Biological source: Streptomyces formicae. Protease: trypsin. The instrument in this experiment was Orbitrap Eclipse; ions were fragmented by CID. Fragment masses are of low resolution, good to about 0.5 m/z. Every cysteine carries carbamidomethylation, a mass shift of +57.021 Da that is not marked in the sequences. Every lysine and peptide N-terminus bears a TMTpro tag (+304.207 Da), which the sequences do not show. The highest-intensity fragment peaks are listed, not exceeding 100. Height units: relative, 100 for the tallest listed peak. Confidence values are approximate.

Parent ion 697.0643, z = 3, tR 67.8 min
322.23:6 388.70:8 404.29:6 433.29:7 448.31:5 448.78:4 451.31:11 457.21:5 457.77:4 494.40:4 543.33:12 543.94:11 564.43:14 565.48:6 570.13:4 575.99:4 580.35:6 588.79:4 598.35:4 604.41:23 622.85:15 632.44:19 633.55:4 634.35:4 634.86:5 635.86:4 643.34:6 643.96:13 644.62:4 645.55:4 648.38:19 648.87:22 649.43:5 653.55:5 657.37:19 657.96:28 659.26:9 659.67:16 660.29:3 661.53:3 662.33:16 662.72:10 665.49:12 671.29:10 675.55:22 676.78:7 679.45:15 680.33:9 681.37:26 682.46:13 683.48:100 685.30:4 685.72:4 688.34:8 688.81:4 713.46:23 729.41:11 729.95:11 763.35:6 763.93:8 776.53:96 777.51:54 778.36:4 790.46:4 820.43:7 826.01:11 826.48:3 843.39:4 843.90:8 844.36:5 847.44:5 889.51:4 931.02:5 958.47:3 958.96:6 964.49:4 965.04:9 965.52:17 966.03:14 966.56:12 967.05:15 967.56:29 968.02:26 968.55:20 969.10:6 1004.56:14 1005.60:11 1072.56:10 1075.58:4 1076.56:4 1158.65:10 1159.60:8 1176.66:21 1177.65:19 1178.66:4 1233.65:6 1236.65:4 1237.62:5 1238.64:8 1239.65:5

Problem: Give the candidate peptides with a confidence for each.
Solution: VLDTGVDATHPDLK
Assignment confidence: 0.99

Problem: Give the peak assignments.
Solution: 776.53 y4, 777.51 y4 isotope, 604.41 a3, 1176.66 b9, 632.44 b3, 657.37 b10²⁺, 1177.65 b9 isotope, 648.38 b10-H2O²⁺, 679.45 y3, 1004.56 b7, 564.43 y2, 543.33 y7²⁺, 451.31 y1, 729.41 y11²⁺, 1005.60 b7 isotope, 1158.65 b9-H2O, 1159.60 b9-H2O isotope, 433.29 y1-H2O, 565.48 y2 isotope, 404.29 b1, 889.51 b6, 1075.58 b8, 790.46 b5, 633.55 b3 isotope

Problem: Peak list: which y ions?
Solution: y1, y2, y3, y4, y7 and y11.